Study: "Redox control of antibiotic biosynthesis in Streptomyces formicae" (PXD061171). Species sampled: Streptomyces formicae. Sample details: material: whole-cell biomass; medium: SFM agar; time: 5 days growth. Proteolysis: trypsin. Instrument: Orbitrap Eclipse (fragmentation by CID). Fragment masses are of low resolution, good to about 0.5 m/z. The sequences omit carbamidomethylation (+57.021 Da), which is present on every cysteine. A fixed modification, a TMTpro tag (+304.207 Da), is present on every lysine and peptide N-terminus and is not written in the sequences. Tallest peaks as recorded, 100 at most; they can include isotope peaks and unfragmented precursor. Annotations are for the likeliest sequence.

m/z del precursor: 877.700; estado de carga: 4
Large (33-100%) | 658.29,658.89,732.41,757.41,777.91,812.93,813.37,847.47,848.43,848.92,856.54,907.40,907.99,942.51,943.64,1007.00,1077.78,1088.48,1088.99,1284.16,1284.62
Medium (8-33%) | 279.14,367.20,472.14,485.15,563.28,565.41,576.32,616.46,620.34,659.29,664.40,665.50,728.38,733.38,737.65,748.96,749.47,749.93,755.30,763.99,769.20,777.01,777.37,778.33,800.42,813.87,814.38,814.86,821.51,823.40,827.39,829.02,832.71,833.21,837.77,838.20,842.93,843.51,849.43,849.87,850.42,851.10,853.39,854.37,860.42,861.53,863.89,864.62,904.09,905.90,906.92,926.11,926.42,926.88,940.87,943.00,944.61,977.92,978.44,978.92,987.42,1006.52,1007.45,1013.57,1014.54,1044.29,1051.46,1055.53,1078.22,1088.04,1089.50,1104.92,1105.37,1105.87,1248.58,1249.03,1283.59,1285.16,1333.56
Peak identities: 942.51 y8; 1088.48 y22^2; 907.40 y18^2; 1007.00 y21^2; 732.41 y6; 576.32 y5; 565.41 b2; 279.14 y2; 728.38 b3; 733.38 y6 13C; 987.42 b6; 1283.59 b23^2 or y12-NH3; 1333.56 b9; 1013.57 y9; 821.51 y15^2
Possible sequences:
1) FLYASTCSVYGAAGGGELVSEAAPLRPVTPY 0.99
PTMs: only the fixed ones; Calculated mass: 3506.7716 Da; Bonds covered: 12 of 30; From protein: UDP-glucose 4-epimerase (KY5_0153c, A0A291Q0G1); Species: Streptomyces formicae; Measured neutral mass: 3506.771 Da; Peptide ends: one end was not made by the enzyme; Order taken from the database: F1-L2, A4-T6, C7-V9, G11-A13, E17-A22, P24-L25, P27-T29, P30-Y31